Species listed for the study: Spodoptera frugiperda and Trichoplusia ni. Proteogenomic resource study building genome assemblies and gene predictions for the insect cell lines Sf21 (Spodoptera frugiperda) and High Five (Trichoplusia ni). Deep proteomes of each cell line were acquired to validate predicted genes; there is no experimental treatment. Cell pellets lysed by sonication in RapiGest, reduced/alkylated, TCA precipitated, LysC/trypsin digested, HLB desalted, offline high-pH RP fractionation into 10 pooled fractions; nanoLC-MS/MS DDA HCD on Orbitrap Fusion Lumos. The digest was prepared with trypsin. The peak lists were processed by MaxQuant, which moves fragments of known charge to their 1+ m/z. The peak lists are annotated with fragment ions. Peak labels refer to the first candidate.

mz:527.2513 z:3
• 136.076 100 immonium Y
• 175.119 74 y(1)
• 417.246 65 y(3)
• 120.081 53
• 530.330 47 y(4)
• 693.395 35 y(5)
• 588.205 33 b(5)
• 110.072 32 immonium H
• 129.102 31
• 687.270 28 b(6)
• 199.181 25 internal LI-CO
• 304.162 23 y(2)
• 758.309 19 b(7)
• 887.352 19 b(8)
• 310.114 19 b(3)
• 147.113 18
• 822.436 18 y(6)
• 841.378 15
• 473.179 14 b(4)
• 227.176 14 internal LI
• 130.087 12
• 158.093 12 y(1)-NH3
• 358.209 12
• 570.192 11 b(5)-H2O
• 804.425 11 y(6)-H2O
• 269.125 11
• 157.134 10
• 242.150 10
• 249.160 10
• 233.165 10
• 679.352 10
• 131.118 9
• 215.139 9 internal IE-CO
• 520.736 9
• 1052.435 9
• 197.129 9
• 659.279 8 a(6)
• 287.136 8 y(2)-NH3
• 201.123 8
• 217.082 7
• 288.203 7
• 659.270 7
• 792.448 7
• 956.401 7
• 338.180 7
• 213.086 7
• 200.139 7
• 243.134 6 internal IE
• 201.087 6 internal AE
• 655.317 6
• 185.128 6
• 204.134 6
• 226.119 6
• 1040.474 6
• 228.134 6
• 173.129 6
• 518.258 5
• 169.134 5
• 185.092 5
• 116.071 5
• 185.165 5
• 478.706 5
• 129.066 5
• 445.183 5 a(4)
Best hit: N(deam)GHYDVAEYLIER
Chance of being right: 98%
Mods: deamidation on N1 | Elemental formula: C70H102N18O24 | Calculated monoisotopic mass: 1578.7314 Da | Share of listed intensity explained: 63% | Backbone bonds with an ion: 10 of 12 | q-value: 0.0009 | Neutral mass: 1578.732 Da | Order not shown by the fragments: N1-H3